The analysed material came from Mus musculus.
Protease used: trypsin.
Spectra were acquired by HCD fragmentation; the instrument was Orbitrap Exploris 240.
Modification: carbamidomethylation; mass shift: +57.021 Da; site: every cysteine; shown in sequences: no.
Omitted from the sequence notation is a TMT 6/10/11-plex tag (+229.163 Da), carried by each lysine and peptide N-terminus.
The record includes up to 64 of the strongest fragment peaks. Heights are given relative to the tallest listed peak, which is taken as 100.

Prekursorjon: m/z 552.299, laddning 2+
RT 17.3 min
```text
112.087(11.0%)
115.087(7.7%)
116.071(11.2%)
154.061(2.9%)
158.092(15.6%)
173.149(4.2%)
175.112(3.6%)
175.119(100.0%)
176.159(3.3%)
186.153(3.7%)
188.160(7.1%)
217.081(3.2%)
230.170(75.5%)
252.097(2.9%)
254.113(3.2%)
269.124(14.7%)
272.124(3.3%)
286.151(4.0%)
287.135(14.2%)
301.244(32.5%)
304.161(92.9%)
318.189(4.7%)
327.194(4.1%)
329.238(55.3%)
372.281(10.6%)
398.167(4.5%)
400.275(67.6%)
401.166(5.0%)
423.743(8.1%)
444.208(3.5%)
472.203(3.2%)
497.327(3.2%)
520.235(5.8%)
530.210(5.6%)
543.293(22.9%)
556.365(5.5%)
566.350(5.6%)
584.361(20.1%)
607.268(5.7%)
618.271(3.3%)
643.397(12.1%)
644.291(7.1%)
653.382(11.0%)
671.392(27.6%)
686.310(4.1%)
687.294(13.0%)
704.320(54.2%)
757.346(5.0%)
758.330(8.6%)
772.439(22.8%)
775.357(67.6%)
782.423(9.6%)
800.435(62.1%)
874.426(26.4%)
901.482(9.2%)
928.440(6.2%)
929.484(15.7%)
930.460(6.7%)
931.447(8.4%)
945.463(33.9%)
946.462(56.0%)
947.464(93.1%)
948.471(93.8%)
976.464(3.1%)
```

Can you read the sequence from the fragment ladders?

The 2+ precursor at m/z 552.299 corresponds to a neutral mass of 1102.583 Da.

From the C-terminus, the y series, with water plus one proton (19.018) as its origin:
y1 175.119: +156.101 = R
y2 304.161: +129.042 = E
y4 520.235: +216.074 = perhaps D + T, or E + S (order unknown)
y5 607.268: +87.033 = S
y6 704.320: +97.052 = P
y7 775.357: +71.037 = A
Beyond the last y ion, up to the whole peptide (MH+): 328.23 = V with the terminal +229.16

The b-ion series, read from the N-terminus, with a start of 1.007 (one proton):
b1 329.238: +328.231 = V with the terminal +229.16
b2 400.275: +71.037 = A
b3 497.327: +97.052 = P
b4 584.361: +87.034 = S
b5 671.392: +87.031 = S
b6 800.435: +129.043 = E
b7 929.484: +129.049 = E
From the final b ion to the full peptide (MH+, water subtracted): 156.10 = R

Calculated mass 1102.582 Da; matched peptide VAPSSEER.

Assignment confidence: 0.99
Fragment assignments: 112.087 immonium R-NH3; 158.092 y1-NH3; 175.119 y1; 217.081 int(SE); 230.170 tag ion; 254.113 int(PSS-H2O); 272.124 int(PSS); 286.151 y2-H2O; 287.135 y2-NH3; 301.244 a1; 304.161 y2; 329.238 b1; 372.281 a2; 400.275 b2; 401.166 int(PSSE); 497.327 b3; 520.235 y4; 530.210 int(PSSEE); 543.293 parent-H2O^2; 556.365 a4; 566.350 b4-H2O; 584.361 b4; 607.268 y5; 643.397 a5; 653.382 b5-H2O; 671.392 b5; 686.310 y6-H2O; 687.294 y6-NH3; 704.320 y6; 757.346 y7-H2O; 758.330 y7-NH3; 772.439 a6; 775.357 y7; 782.423 b6-H2O; 800.435 b6; 901.482 a7; 929.484 b7